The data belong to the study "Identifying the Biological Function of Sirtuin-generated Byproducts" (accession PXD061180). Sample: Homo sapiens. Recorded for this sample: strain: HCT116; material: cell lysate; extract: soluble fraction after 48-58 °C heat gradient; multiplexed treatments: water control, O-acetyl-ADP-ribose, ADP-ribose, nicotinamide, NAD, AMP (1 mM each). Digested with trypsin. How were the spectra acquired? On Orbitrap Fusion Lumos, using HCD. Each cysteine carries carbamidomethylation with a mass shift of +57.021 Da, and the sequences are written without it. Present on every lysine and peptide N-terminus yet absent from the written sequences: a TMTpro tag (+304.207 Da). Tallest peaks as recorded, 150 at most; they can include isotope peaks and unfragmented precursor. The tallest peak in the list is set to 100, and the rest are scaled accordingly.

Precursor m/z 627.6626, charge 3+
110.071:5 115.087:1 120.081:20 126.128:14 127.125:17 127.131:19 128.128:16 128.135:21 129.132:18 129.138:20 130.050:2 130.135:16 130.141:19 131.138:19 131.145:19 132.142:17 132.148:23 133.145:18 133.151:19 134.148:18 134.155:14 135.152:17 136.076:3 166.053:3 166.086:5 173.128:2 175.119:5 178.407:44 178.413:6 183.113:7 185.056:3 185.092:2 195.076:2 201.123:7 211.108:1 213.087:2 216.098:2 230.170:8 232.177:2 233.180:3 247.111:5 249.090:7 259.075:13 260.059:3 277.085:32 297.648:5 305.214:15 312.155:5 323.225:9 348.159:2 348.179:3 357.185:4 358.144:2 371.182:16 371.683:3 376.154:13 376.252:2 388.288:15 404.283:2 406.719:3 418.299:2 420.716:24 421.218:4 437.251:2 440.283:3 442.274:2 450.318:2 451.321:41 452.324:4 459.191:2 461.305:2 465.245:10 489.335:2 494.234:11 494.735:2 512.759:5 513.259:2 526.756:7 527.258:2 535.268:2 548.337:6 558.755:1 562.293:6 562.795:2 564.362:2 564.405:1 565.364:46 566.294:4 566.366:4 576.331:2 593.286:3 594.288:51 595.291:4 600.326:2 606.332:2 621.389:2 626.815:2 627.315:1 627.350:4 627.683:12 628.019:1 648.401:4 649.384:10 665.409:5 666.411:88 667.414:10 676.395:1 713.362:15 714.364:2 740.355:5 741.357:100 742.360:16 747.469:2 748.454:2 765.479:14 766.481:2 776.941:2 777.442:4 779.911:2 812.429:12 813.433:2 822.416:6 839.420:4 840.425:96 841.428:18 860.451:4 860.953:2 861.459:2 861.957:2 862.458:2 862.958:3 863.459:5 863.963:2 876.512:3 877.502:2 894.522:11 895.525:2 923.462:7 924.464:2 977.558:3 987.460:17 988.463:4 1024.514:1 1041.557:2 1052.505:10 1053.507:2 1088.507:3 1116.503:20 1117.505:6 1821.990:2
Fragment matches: 451.32 is y1 +K, 565.36 is y2 +N, 666.41 is y3 +T, 765.48 is y4 +V, 894.52 is y5 +E, 1041.56 is y6 +M[Oxidation], 465.25 is b1 +C, 594.29 is b2 +E, 741.36 is b3 +F, 840.43 is b4 +V, 987.46 is b5 +M[Oxidation], 1116.50 is b6 +E, 548.34 is y2-NH3, 648.40 is y3-H2O, 649.38 is y3-NH3, 747.47 is y4-H2O, 748.45 is y4-NH3, 876.51 is y5-H2O, 877.50 is y5-NH3, 977.56 is y6-CH4SO, 822.42 is b4-H2O, 923.46 is b5-CH4SO, 1052.51 is b6-CH4SO, 437.25 is a1, 566.29 is a2, 713.36 is a3, 812.43 is a4, 1088.51 is a6, 606.33 is p-CH4SO^3+, 173.13 is int VT-CO, 183.11 is int VT-H2O, 201.12 is int VT, 216.10 is int TN, 247.11 is int VM[Oxidation], 249.09 is int M[Oxidation]E-CO, 259.08 is int M[Oxidation]E-H2O, 277.09 is int M[Oxidation]E, 358.14 is int VM[Oxidation]E-H2O, 376.15 is int VM[Oxidation]E, 120.08 is imm(F), 305.21 is tag ion, 126.13 is reporter, 127.13 is reporter, 127.13 is reporter, 128.13 is reporter, 128.14 is reporter, 129.13 is reporter, 129.14 is reporter, 130.14 is reporter, 130.14 is reporter, 131.14 is reporter, 131.15 is reporter, 132.14 is reporter, 132.15 is reporter, 133.15 is reporter, 133.15 is reporter, 134.15 is reporter, 134.16 is reporter, 135.15 is reporter, 452.32 is y1 M+1, 566.37 is y2 M+1, 595.29 is b2 M+1, 667.41 is y3 M+1, 714.36 is a3 M+1, 742.36 is b3 M+1, 766.48 is y4 M+1, 813.43 is a4 M+1, 841.43 is b4 M+1, 895.53 is y5 M+1, 924.46 is b5-CH4SO M+1, 988.46 is b5 M+1, 1053.51 is b6-CH4SO M+1, 1117.51 is b6 M+1
Hits:
* CEFVM[Oxidation]EVTNK [firm]
Theoretical neutral mass: 1879.9669 Da
Protein's organism: Homo sapiens
Residues the ladder does not order: none